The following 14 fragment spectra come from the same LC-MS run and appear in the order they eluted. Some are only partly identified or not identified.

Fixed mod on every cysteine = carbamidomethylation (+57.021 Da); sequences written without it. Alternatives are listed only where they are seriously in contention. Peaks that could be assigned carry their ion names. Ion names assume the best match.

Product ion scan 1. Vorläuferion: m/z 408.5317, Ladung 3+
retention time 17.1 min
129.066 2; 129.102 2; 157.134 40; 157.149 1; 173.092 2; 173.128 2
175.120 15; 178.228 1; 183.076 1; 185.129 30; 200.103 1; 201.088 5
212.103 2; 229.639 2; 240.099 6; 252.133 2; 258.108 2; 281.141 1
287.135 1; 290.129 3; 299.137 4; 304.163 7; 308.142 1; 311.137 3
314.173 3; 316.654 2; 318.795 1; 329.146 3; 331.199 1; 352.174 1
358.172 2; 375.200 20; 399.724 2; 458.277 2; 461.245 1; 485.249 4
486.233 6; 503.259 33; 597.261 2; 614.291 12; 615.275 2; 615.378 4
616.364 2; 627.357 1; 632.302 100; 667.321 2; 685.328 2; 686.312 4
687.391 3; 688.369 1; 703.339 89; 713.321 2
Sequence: unassigned
Observed mass: 1222.573 Da

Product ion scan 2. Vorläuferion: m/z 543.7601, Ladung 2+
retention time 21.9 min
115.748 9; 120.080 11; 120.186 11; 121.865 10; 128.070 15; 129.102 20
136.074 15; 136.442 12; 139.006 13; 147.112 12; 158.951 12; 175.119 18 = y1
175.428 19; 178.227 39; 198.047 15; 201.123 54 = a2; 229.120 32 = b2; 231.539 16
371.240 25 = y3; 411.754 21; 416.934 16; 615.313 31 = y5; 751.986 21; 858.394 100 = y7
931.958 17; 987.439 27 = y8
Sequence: VENEDEPVR
Confidence: 85%
Lower-ranked matches: none of these - 15%
Elemental formula: C44H71N13O19; Precursor mass error: +6.2 ppm; Intensity explained: 49%; Organism: Mus musculus; Observed mass: 1085.506 Da; Stretches of unproven order: N3-E4, D5-E6, P7-V8

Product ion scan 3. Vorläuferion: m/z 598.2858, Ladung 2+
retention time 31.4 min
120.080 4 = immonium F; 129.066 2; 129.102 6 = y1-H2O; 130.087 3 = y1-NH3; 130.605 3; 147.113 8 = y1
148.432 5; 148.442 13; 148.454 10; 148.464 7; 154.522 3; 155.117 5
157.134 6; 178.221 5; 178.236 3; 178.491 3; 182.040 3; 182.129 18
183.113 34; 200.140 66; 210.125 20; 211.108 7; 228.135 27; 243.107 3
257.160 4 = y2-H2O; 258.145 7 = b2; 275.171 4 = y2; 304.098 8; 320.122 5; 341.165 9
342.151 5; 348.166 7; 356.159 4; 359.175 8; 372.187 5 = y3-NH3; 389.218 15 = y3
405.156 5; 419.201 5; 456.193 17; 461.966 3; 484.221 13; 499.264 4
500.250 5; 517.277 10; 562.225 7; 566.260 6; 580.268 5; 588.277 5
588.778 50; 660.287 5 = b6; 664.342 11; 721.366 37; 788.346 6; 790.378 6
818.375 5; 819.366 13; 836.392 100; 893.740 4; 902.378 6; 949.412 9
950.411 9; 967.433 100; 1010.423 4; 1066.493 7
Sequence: KEEADSFNQK
Confidence: 70%
Lower-ranked matches: none of these - 30%
Observed mass: 1194.557 Da

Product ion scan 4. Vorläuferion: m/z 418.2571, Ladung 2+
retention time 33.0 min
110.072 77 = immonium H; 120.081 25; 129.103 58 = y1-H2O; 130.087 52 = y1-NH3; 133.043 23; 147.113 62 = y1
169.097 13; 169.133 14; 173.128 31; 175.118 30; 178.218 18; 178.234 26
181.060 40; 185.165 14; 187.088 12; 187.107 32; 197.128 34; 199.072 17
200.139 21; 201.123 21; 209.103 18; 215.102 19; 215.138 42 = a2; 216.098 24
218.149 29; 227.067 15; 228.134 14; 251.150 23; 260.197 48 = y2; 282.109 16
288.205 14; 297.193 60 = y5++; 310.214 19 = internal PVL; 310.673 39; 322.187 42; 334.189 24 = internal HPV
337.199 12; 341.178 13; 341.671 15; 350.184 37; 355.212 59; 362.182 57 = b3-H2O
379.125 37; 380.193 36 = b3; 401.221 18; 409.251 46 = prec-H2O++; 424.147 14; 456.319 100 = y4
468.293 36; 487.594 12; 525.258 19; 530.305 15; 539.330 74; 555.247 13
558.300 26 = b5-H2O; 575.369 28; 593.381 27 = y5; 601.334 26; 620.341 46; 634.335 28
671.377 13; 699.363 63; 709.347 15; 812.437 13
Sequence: ELHPVLK
Confidence: 45%
Lower-ranked matches: none of these - 55%
Observed mass: 834.500 Da

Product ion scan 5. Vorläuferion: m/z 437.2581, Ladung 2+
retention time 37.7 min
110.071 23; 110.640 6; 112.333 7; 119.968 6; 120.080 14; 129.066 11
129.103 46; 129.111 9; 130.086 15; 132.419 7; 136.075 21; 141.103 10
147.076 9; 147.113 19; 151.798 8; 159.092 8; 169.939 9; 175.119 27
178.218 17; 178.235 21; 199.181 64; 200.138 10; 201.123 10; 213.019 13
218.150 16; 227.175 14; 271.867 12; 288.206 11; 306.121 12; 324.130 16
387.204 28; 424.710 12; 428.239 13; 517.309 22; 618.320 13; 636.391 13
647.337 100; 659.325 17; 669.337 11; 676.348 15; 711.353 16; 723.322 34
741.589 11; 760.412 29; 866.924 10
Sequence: no peptide assigned
Observed mass: 872.502 Da

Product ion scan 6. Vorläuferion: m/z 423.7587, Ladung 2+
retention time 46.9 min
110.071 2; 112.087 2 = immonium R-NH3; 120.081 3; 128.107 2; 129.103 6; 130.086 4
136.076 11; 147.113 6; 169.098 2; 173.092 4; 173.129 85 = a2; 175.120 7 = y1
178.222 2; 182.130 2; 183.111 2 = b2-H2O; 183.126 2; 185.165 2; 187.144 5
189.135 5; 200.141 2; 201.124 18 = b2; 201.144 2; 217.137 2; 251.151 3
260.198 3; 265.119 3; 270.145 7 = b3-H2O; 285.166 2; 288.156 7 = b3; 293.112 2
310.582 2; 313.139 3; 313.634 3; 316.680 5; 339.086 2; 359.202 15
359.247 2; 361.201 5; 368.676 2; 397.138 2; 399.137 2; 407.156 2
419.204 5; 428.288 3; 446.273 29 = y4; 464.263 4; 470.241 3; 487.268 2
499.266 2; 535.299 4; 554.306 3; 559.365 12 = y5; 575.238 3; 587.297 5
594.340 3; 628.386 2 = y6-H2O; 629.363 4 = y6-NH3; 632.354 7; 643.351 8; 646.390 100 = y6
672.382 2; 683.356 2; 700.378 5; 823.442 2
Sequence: SLSLSLAR
Confidence: 70%
Lower-ranked matches: SLSLALSR - 10%; none of these - 20%
Observed mass: 845.503 Da

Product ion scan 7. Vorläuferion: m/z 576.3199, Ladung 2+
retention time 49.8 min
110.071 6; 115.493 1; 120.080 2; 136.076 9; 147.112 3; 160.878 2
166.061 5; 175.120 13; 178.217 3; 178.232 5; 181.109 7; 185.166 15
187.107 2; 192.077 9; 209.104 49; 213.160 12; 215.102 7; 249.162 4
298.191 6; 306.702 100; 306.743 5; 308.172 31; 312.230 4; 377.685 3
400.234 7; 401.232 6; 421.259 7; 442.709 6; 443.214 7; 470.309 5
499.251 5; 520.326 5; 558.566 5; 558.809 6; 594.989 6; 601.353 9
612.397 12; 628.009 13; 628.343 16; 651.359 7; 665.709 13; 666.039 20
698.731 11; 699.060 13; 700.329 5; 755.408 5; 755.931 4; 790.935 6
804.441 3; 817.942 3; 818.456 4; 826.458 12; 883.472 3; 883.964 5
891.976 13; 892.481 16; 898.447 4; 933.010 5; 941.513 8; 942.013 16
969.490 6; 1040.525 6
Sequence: unidentified
Observed mass: 1150.625 Da

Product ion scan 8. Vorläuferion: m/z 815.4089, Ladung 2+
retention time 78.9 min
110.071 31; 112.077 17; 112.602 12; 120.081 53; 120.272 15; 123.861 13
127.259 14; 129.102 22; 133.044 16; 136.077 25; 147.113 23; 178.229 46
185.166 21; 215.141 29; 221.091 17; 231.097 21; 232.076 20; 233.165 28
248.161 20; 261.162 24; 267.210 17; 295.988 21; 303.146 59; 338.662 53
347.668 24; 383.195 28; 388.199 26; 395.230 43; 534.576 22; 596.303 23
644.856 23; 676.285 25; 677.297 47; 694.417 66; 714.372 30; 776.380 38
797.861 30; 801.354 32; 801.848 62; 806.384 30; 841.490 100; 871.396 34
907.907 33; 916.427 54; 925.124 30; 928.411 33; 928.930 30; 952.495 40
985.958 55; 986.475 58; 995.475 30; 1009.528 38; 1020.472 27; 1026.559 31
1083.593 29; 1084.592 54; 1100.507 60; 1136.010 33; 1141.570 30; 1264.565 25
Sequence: unassigned
Observed mass: 1628.803 Da

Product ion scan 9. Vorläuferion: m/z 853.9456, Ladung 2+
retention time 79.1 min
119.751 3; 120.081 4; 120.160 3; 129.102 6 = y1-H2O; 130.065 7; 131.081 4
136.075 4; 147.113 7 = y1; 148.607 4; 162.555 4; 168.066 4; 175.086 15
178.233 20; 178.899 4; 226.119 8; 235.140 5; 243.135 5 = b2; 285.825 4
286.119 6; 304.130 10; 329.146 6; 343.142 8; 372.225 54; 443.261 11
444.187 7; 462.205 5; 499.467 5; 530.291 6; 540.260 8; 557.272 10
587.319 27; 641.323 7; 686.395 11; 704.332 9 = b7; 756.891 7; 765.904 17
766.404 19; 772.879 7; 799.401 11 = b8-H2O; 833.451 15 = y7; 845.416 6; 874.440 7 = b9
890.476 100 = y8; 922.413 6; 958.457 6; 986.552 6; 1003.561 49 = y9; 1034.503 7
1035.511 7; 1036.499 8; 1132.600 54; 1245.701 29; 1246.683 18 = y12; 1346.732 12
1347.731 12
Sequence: EISMSVGLGRSQLDSK
Confidence: 60%
Lower-ranked matches: none of these - 40%
Observed mass: 1705.877 Da

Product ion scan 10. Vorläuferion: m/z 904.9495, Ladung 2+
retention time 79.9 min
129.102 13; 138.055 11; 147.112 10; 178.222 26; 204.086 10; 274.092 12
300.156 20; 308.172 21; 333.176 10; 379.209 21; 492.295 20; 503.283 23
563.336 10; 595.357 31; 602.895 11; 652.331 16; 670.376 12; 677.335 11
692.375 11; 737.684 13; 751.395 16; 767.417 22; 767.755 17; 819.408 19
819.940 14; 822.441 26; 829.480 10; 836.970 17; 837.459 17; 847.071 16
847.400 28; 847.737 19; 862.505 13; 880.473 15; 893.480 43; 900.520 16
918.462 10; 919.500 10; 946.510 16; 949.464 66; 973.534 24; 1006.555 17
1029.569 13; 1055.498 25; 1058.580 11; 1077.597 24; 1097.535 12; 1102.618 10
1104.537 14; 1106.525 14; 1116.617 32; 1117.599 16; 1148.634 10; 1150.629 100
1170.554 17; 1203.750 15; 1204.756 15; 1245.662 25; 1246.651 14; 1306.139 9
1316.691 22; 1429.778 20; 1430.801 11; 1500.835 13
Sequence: unknown
Observed mass: 1807.884 Da
Several fragments fit a peptide of similar m/z: VAHALAEGLGVIACIGEK, charge 2, m/z 904.50; its peaks: y1 = 147.112 | b3 = 308.172 | y3 = 333.176 | b4 = 379.209 | b5 = 492.295 | b7 = 692.375 | b10 = 919.500 | y13 = 1316.691 | y14 = 1429.778

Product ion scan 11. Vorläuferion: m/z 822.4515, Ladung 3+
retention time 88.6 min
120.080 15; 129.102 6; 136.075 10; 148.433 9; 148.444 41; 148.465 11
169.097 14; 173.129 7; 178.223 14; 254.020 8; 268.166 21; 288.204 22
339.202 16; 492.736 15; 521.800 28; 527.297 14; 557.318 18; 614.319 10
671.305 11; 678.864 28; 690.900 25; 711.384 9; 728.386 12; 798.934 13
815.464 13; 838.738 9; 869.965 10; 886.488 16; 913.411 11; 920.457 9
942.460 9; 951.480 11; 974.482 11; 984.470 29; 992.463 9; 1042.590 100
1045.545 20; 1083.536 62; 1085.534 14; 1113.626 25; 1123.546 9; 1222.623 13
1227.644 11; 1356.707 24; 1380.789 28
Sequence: none found
Observed mass: 2464.333 Da

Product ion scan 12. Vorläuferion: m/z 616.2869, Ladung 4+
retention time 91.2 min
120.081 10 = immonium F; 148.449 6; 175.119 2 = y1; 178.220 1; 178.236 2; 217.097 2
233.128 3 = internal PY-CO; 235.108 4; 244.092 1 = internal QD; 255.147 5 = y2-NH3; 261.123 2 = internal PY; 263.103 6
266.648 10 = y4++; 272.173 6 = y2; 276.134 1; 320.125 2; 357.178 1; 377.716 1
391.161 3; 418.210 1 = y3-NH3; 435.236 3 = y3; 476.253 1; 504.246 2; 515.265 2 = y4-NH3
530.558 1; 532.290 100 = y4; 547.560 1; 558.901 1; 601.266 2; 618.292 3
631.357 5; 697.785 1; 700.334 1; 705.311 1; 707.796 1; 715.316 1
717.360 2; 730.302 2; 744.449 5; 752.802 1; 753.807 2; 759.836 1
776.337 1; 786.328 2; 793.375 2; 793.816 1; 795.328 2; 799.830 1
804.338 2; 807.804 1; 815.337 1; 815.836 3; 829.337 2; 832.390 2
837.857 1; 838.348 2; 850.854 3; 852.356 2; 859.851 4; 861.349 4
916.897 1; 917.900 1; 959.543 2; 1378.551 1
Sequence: SRCSSIGVQDSEFPDHQPYPR
Confidence: 60%
Lower-ranked matches: none of these - 40%
Observed mass: 2461.118 Da

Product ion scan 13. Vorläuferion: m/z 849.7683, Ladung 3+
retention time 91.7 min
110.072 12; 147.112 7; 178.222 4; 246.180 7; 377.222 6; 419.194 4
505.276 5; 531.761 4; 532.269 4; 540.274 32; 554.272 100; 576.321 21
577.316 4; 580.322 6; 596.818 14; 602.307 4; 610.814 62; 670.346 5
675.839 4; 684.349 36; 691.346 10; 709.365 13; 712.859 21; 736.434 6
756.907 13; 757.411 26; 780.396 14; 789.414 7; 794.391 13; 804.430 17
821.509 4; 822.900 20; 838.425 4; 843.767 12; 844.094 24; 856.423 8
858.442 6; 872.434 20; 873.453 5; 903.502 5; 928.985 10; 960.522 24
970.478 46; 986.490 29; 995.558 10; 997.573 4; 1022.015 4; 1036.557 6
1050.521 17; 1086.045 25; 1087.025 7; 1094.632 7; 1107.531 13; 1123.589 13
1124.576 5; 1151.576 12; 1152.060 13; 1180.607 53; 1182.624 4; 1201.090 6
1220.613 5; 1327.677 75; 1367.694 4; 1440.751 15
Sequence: unassigned
Observed mass: 2546.283 Da

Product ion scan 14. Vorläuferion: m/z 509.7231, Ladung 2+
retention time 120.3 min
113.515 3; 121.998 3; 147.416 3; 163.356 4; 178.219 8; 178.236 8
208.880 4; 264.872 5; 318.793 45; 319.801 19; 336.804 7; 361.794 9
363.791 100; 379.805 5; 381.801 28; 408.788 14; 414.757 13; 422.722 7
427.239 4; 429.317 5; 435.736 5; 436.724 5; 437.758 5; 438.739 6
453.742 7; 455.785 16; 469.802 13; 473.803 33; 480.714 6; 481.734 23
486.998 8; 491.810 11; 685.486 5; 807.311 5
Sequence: unassigned
Observed mass: 1017.432 Da

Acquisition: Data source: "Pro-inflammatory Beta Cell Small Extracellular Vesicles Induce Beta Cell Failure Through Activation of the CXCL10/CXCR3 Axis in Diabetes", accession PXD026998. Species sampled: Mus musculus. Recorded for this sample: strain: MIN6; material: small extracellular vesicles from beta cells. The digest was prepared with trypsin. Measured on Orbitrap Fusion Lumos (HCD).